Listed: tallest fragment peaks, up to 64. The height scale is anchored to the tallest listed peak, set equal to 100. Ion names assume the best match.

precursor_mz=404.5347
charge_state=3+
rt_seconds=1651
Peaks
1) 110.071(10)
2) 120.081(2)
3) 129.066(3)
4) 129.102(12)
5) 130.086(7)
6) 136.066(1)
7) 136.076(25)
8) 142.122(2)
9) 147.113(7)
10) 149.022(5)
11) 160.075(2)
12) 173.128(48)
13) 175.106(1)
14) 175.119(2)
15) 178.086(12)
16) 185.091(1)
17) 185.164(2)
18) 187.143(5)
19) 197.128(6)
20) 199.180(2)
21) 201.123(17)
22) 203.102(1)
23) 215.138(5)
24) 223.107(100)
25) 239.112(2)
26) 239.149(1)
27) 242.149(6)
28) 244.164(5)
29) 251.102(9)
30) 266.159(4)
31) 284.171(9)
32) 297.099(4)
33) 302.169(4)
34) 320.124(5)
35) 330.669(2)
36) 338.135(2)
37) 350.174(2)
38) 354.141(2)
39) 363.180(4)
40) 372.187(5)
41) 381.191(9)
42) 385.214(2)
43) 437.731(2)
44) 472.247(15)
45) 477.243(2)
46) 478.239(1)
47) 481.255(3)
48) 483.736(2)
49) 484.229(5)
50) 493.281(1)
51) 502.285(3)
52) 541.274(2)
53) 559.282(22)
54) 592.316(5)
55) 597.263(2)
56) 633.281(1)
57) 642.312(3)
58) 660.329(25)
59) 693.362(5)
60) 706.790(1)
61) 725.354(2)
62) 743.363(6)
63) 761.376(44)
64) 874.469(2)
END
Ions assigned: {"imm. H": 110.071, "y1-H2O+": 129.102, "y1-NH3+": 130.086, "imm. Y": 136.076, "y1+": 147.113, "internal SL-CO": 173.128, "internal TT-CO": 175.106, "internal TT-H2O": 185.091, "internal LT-CO": 187.143, "internal LT-H2O": 197.128, "internal SL": 201.123, "internal TT": 203.102, "internal LT": 215.138, "a2+": 223.107, "internal TH": 239.112, "b2+": 251.102, "y2-H2O+": 266.159, "y2+": 284.171, "internal SLT": 302.169, "b3-H2O+": 320.124, "y6++": 330.669, "b3+": 338.135, "y7-H2O++": 372.187, "y7++": 381.191, "y3+": 385.214, "y8++": 437.731, "y4+": 472.247, "y9++": 481.255, "y5-H2O+": 541.274, "y5+": 559.282, "y6-H2O+": 642.312, "y6+": 660.329, "y7-H2O+": 743.363, "y7+": 761.376, "y8+": 874.469}
Ranked matches:
1) SYSLTTSSTHK (confident)
Modifications: none
Calculated monoisotopic mass: 1210.5830 Da
Precursor mass error: -0.6 ppm
Measured neutral mass: 1210.582 Da

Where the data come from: Taxon: Homo sapiens. Peptides were fragmented with HCD.